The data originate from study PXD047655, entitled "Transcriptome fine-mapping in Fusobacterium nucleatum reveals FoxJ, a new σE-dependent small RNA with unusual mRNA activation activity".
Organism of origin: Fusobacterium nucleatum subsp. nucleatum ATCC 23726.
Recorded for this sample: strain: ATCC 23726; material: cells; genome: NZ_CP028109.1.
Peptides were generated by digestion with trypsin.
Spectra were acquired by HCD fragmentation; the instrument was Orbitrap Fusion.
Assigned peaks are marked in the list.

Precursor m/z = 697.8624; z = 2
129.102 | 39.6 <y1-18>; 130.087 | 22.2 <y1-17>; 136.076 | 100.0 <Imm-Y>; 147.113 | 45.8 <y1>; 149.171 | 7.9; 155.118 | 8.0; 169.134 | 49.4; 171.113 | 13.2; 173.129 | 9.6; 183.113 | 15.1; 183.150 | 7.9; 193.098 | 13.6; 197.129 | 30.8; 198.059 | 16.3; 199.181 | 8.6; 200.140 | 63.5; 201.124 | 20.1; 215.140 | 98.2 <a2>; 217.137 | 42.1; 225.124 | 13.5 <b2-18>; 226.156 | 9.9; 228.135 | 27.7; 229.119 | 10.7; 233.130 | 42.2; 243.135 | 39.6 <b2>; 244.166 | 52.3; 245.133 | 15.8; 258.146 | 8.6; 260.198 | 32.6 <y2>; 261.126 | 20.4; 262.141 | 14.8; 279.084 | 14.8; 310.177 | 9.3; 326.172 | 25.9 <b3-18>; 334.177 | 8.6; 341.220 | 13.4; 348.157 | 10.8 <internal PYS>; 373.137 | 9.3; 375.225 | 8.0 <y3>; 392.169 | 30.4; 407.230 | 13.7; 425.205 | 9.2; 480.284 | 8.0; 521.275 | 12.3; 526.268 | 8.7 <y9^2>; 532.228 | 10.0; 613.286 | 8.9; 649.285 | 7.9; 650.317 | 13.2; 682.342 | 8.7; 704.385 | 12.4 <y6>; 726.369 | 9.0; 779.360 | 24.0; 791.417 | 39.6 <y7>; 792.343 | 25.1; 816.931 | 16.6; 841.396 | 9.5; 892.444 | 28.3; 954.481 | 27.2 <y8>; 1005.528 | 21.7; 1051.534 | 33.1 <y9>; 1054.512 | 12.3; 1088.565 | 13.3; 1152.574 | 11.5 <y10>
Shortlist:
1) EITPYSSLEDIK - 0.90
PTMs: none
Elemental formula: C62H99N13O23
Calculated mass: 1393.6977 Da
Matched intensity: 40%
From protein: 3-oxoacid CoA-transferase, B subunit (dxnH2, D5RCS1)
Location: 191-202
Stretches of unproven order: E1-I2, S7-E9
Probably co-isolated: IMM[Oxidation]LLEENYPK (2+, m/z 698.85): y2 at 244.166, b2 at 245.133, b3 at 392.169, y3 at 407.230, y4 at 521.275, y5 at 650.317, y6 at 779.360, y7 at 892.444, y8 at 1005.528